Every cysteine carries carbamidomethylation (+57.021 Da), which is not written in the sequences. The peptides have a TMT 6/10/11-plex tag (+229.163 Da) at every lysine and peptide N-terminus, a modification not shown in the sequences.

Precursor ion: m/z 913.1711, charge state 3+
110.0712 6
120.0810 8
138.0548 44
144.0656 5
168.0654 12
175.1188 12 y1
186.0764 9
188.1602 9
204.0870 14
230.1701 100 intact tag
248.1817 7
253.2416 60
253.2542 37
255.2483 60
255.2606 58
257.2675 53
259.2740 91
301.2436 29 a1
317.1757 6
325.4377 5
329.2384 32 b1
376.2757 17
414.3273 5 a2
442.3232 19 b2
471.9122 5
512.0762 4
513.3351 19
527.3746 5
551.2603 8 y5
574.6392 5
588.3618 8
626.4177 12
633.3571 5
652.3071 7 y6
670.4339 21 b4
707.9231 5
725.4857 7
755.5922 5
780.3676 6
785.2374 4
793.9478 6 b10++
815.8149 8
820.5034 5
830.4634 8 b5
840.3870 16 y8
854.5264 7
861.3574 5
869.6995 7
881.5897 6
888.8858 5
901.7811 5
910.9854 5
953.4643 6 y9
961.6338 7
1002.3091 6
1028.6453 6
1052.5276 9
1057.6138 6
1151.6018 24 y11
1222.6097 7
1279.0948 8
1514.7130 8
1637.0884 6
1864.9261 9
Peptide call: VLIDCLGNKDVVISTTGMTSR
Confidence: 0.99
Modifications: only the fixed ones
Formula: C111[13C]8H207N29[15N]2O37S2
Monoisotopic mass: 2736.4920 Da
Mass error: -0.2 ppm
Intensity explained: 29%
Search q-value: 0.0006

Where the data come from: The sample was sourced from Mytilus galloprovincialis. Sample details: material: oocytes; multiplexed conditions: seawater control, DMSO 1.5 M, ethylene glycol 1.5 M, each cryoprotectant with flash freezing or monitored slow freezing; fraction: 8. Enzymatic digestion was performed using trypsin. Spectra from LTQ Orbitrap Elite.